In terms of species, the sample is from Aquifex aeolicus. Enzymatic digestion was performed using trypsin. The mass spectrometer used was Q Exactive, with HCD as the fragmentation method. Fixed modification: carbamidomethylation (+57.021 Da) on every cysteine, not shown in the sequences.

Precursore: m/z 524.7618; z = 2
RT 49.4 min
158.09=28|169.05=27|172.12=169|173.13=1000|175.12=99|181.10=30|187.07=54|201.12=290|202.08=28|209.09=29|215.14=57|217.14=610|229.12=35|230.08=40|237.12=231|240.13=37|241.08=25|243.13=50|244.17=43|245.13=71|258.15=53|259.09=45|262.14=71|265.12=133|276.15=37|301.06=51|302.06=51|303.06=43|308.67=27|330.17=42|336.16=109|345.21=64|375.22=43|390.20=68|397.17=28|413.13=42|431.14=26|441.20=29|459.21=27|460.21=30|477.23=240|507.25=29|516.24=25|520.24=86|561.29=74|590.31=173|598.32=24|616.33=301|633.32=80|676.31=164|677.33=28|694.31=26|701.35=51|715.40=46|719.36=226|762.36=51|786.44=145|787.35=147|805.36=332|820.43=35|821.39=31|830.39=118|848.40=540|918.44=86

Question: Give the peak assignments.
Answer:
- 276.15: y2
- 390.20: y3
- 477.23: y4
- 590.31: y5
- 719.36: y6
- 848.40: y7
- 201.12: b2
- 330.17: b3
- 459.21: b4
- 258.15: y2-H2O
- 460.21: y4-NH3
- 701.35: y6-H2O
- 830.39: y7-H2O
- 441.20: b4-H2O
- 173.13: a2
- 516.24: p-NH3++
- 202.08: internal SN
- 215.14: internal LE-CO
- 241.08: internal EE-H2O
- 243.13: internal LE
- 259.09: internal EE

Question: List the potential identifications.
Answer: SLEELSNEK - 99%

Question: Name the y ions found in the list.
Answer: y2, y3, y4, y5, y6 and y7.

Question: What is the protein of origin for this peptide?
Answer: Translation initiation factor IF-2 (infB, O67825), residues 623 to 631.

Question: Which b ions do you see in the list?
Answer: b2, b3 and b4.

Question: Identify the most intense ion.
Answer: The peak at m/z 173.13 belongs to a2, i.e. the first 2 residues (SL), charge 1+, minus CO.